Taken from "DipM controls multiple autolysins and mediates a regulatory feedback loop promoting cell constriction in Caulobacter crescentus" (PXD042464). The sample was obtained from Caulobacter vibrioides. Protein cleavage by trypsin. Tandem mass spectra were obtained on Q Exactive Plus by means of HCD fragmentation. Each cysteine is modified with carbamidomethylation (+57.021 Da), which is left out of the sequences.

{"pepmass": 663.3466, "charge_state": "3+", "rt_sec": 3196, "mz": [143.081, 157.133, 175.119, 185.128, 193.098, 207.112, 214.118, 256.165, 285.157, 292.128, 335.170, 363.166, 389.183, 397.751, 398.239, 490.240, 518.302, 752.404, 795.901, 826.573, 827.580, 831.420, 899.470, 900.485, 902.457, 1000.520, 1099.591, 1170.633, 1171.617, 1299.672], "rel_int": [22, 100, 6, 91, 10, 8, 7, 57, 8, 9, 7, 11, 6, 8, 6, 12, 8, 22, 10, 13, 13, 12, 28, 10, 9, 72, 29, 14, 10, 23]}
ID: ALAAAGYAEAVTFSFTNRK
Confidence: 99%
Mods: none
Elemental formula: C90H138N24O27
Monoisotopic mass: 1987.0163 Da
Error: +0.8 ppm
Explained intensity: 82%
Source protein: Phenylalanine--tRNA ligase beta subunit (pheT, Q9A9E5)
Species: Caulobacter vibrioides
Neutral mass: 1987.018 Da
Residues the ladder does not order: A1-L2, G6-A8, S14-F15, T16-K19
Identified fragments:
mz,ion
518.302,y4
752.404,y6
899.470,y7
1000.520,y8
1099.591,y9
1170.633,y10
1299.672,y11
795.901,y14^2
831.420,y15^2
902.457,y17^2
185.128,b2
256.165,b3
398.239,b5
157.133,a2
143.081,AA internal
214.118,AAA internal
292.128,AGY internal
363.166,FTN internal